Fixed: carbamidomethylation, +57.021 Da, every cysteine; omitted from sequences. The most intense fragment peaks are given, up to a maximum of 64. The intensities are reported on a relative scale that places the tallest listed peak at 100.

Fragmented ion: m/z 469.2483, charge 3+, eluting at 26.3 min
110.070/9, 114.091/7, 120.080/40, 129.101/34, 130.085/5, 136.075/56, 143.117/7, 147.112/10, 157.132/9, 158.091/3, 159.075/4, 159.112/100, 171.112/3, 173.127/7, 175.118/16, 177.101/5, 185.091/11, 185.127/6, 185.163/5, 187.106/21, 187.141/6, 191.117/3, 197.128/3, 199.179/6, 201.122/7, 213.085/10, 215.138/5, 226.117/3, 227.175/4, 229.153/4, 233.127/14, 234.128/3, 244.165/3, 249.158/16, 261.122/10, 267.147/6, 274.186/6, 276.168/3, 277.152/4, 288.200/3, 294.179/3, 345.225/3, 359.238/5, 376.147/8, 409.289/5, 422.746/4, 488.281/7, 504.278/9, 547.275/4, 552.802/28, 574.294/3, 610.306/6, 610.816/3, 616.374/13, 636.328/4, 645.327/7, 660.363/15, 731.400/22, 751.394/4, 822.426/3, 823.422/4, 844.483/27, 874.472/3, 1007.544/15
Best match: SVDPYLDKEALR
Chance of being right: 0.50
Alternative assignments: SVDPYLDKEAIR, probability 0.50
I/L variants: identical fragment masses.
Peak annotations (best match):
136.075,imm(Y)
157.132,int AL-CO
158.091,y1-NH3
159.112,a2
175.118,y1
185.091,int DP-CO
185.127,int AL
187.106,b2
213.085,int DP
233.127,int PY-CO
234.128,int PY-CO 13C
249.158,int YL-CO
261.122,int PY
277.152,int YL
288.200,y2
359.238,y3
376.147,int DPY
422.746,y7²⁺
488.281,y4
504.278,y8²⁺
552.802,y9²⁺
616.374,y5
731.400,y6
844.483,y7
1007.544,y8

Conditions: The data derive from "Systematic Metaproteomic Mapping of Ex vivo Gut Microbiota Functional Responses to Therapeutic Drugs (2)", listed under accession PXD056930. Recorded for this sample: organism: human gut metagenome; material: feces (ex vivo cultured gut microbiota). For digestion, trypsin was used. Instrument and fragmentation method: Orbitrap Exploris 480, HCD.